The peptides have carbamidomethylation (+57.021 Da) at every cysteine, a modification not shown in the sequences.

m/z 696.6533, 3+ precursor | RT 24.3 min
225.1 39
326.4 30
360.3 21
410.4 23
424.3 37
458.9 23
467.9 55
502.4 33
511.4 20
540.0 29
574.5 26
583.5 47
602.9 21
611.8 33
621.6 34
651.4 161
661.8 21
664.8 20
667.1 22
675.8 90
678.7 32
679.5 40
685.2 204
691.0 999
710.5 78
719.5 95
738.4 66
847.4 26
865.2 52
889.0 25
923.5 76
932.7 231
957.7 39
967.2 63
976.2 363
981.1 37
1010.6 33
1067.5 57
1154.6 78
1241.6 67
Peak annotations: y3 +GQR = 360.3, y6 +PGH = 651.4, y7 +S = 738.4, y9 +GQ = 923.5, y10 +S = 1010.6, y11 +G = 1067.5, y12 +S = 1154.6, y13 +S = 1241.6, y13++ = 621.6, y18++ = 889.0, y19++ +S = 932.7, y20++ +S = 976.2, b2 +HS = 225.1, b8 = 847.4, b8++ = 424.3, b9++ +S = 467.9, b10++ +S = 511.4, b11++ +G = 540.0, b12++ +S = 583.5, b13++ +G = 611.8, b14++ +Q = 675.8, b15++ +S = 719.5, b13-H2O++ = 602.9, parent-H2O+++ = 691.0
Matches:
1. HSSGRGQHSSGSGQSPGHGQR - 0.99
Elemental formula: C80H126N36O31 | Calculated monoisotopic mass: 2086.9390 Da | Share of listed intensity explained: 78% | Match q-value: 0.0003 | Observed mass: 2086.938 Da | Order not shown by the fragments: G4-H8, P16-H18, G19-R21

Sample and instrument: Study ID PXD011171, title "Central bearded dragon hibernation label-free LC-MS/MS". The origin of the sample is Pogona vitticeps. The sample was digested using trypsin. Data were collected on Orbitrap Fusion Lumos. Low-resolution MS/MS; allow 0.5 m/z on fragment masses.